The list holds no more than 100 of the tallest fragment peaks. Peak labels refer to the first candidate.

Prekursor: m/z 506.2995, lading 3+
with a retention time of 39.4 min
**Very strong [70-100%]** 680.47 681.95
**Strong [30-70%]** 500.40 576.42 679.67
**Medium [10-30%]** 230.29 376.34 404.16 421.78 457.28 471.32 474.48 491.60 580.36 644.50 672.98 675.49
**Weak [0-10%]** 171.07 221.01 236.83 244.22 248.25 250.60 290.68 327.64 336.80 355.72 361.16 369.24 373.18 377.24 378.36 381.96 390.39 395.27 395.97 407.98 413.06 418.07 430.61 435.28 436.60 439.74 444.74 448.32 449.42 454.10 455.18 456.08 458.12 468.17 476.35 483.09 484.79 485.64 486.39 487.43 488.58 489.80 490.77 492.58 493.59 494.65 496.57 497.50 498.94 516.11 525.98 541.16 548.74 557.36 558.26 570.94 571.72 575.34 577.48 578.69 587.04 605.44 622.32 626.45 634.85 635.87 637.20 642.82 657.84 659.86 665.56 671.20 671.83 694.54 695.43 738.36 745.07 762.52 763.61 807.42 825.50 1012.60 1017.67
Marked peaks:
mz,ion
576.42,y3
376.34,y1
580.36,b3-17
471.32,b7^2+
421.78,b6^2+
675.49,y4
487.43,y2-18
571.72,b9^2+
378.36,b5^2+
577.48,y3 13C
1017.67,y8
762.52,y5
763.61,y5 13C
1012.60,b8
377.24,y1 13C
Suggested sequence: (tmt)-NRPGTSVAEK(tmt) (0.99)
PTMs: a TMT 6/10/11-plex tag on the N-terminus and a TMT 6/10/11-plex tag on K10
Chemical formula: C59[13C]8H115N17[15N]2O20
Precursor error: -0.5 ppm
Explained intensity: 20%
Cleavages seen: 6 of 9
Protein: Etoposide-induced protein 2.4-domain-containing protein (PAPYR_3829, A0ABQ8UPA2)
Protein positions: 196-205
Taxon: Paratrimastix pyriformis
Residues whose order the peaks leave open: N1-R2, P3-T5

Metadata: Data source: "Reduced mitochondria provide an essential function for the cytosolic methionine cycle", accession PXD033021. The specimen is from Paratrimastix pyriformis. The study maps the subcellular proteome of the free-living anaerobic flagellate Paratrimastix pyriformis, which has reduced mitochondria, using LOPIT. Differential centrifugation fractions were TMT-labelled, pooled into one multiplex and split into high-pH reversed-phase fractions, to assign proteins to organelles including those of one-carbon folate metabolism. Experimental condition: material: cells; tmt channels: differential centrifugation subcellular fractions (LOPIT). Protease for the digest: trypsin. The peptide ions were fragmented by CID; the mass spectrometer was Orbitrap Fusion. Expect fragment mass errors of up to 0.5 m/z.